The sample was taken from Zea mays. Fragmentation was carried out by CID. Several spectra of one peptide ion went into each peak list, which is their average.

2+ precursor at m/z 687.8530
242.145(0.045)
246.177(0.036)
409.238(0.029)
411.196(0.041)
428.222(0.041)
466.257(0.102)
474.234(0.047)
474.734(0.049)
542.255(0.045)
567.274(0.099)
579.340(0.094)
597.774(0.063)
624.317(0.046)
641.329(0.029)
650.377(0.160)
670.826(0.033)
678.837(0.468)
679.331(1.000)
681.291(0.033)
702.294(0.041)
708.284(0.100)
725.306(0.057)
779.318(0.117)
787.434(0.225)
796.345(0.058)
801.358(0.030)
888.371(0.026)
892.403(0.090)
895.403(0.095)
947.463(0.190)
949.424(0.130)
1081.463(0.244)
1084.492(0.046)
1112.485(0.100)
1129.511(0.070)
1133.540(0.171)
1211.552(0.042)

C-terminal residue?
It is lysine (K).

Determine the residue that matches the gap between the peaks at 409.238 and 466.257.
That is a gap of 57.019, so it matches glycine (G) (residue mass 57.021).

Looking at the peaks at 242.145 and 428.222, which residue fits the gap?
Peak-to-peak difference 186.077; matches tryptophan (W), residue mass 186.079.

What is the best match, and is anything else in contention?
QLWC(cam)HALGYVK (prob. 99%)

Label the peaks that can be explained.
242.145 [b2], 246.177 [y2], 409.238 [y3], 411.196 [b3-NH3], 428.222 [b3], 466.257 [y4], 474.234 [y8++], 474.734 [y8++ iso1], 567.274 [y9++], 579.340 [y5], 650.377 [y6], 678.837 [p-H2O++], 679.331 [p-NH3++], 708.284 [b5-NH3], 725.306 [b5], 779.318 [b6-NH3], 787.434 [y7], 796.345 [b6], 892.403 [b7-NH3], 947.463 [y8], 949.424 [b8-NH3], 1112.485 [b9-NH3], 1129.511 [b9], 1133.540 [y9], 1211.552 [b10-NH3]

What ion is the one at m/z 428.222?
At m/z 428.222 the ion is b3, which denotes the first 3 residues (QLW), charge 1+.

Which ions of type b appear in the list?
b2, b3, b5, b6 and b9.

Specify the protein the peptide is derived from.
TRIBOA-glucoside O-methyltransferase BX7 (BX7, B1P123), residues 21 to 31.

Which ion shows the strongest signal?
The peak at m/z 679.331 is p-NH3++: the whole peptide after loss of ammonia.